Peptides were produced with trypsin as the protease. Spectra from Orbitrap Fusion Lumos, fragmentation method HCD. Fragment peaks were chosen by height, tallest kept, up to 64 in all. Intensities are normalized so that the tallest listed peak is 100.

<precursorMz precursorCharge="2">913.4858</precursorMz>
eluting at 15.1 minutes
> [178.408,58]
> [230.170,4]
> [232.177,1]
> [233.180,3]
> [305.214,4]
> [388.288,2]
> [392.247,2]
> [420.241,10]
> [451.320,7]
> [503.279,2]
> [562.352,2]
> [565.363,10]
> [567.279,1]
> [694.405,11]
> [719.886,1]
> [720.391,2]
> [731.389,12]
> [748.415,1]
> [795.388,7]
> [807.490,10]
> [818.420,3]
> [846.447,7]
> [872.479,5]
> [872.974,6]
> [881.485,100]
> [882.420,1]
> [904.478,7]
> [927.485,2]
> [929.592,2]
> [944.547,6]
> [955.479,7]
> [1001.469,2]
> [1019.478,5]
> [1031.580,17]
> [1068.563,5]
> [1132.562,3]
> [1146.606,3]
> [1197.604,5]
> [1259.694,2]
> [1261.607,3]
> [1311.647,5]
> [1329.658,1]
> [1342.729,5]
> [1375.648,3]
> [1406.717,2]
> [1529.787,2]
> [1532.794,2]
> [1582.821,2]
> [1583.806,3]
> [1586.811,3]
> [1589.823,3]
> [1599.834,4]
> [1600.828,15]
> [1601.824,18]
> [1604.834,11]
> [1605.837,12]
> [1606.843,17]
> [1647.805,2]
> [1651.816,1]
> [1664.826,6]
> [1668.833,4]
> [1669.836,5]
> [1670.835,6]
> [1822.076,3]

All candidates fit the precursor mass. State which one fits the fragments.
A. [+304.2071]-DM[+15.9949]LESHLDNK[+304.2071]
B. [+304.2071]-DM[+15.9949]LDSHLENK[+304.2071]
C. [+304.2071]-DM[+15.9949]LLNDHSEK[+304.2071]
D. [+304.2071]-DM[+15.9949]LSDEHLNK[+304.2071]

(B)

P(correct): 99%
Explained peaks:
y1	451.320
y2	565.363
y3	694.405
y4	807.490
y5	944.547
y6	1031.580
y7	1146.606
y8	1259.694
y9	1406.717
b1	420.241
b2	567.279
b4	795.388
b5	882.420
b6	1019.478
b7	1132.562
b8	1261.607
b9	1375.648
y9-CH4SO	1342.729
b2-CH4SO	503.279
b4-CH4SO	731.389
b5-CH4SO	818.420
b6-CH4SO	955.479
b6-H2O	1001.469
b7-CH4SO	1068.563
b8-CH4SO	1197.604
b9-CH4SO	1311.647
a1	392.247
p-CH4SO^2	881.485
p-H2O^2	904.478
tag ion	305.214